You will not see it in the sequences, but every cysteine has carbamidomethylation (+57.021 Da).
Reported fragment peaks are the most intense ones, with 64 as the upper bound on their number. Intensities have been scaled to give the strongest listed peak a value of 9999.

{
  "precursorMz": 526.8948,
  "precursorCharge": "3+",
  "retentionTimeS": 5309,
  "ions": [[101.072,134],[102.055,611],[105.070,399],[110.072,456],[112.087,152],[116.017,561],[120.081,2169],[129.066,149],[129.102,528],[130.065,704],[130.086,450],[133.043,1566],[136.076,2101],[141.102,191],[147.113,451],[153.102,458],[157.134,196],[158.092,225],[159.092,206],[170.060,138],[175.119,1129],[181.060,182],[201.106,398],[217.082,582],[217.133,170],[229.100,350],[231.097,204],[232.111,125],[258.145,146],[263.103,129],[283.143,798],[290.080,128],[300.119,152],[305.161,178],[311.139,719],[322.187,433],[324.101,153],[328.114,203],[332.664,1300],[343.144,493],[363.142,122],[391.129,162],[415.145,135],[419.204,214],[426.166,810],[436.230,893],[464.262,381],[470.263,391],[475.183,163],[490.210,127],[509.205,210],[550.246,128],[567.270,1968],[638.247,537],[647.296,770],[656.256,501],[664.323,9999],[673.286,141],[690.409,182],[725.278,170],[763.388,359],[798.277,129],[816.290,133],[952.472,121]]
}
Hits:
1. YFDTECVPMNFR: confident
Chemical formula: C70H99N17O21S2 | Theoretical neutral mass: 1577.6643 Da | Mass error: -1.1 ppm | Share of listed intensity explained: 79% | Cleavages seen: 9 of 11 | Protein: Protein Z-dependent protease inhibitor (SERPINA10, Q9UK55) | Taxon: Homo sapiens | Order not fixed by the main ion series: Y1-F2, T4-E5
Ion assignments: y5 = 664.323, imm(F) = 120.081, imm(Y) = 136.076, y4 = 567.270, imm(C(cam)) = 133.043, y5++ = 332.664, y1 = 175.119, y3 = 436.230, b3 = 426.166, a2 = 283.143, y5-NH3 = 647.296, b2 = 311.139, imm(E) = 102.055, int(DT) = 217.082, b5-H2O = 638.247, b5 = 656.256, int(PMN) = 343.144, y2 = 322.187, int(PM-CO) = 201.106, y6 = 763.388, int(PM) = 229.100, y1-NH3 = 158.092, y3-NH3 = 419.204, b4-H2O = 509.205, int(TE) = 231.097, y2-NH3 = 305.161, int(TEC) = 391.129, imm(R-NH3) = 112.087, b6 = 816.290, b6-H2O = 798.277, int(FD) = 263.103, y4-NH3 = 550.246, int(EC) = 290.080, int(PMNF) = 490.210

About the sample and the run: The analysed material came from Homo sapiens. Digestion: trypsin. Fragmentation method: HCD.